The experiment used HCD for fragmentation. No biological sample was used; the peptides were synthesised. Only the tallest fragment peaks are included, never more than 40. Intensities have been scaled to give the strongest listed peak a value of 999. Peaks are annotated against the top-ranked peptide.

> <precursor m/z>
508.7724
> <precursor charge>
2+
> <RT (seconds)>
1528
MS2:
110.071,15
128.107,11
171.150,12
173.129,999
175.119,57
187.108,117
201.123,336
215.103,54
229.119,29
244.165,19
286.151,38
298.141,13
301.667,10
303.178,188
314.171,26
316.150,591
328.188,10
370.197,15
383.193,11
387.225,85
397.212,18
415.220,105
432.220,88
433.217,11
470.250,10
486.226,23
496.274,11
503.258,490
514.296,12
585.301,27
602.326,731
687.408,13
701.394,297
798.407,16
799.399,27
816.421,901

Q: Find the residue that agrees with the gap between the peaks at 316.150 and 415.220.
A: The gap comes to 99.070. The residue that fits is valine (V), residue mass 99.068.

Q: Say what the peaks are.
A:
- a2, 173.129
- y7, 816.421
- y5, 602.326
- b3, 316.150
- y4, 503.258
- b2, 201.123
- y6, 701.394
- y2, 303.178
- internal-DV-CO, 187.108
- b4, 415.220
- y3, 432.220
- a4, 387.225
- y1, 175.119
- internal-DV, 215.103
- y2-NH3, 286.151
- internal-LD, 229.119
- y7-NH3, 799.399
- y5-NH3, 585.301
- internal-DVV, 314.171
- y4-NH3, 486.226
- b4-H2O, 397.212
- y7-H2O, 798.407
- b3-H2O, 298.141
- b5-H2O, 496.274
- y5²⁺, 301.667
- internal-LDV, 328.188

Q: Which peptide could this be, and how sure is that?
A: {"SLDVVAEQR": 0.99}

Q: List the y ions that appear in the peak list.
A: y1, y2, y3, y4, y5, y6 and y7.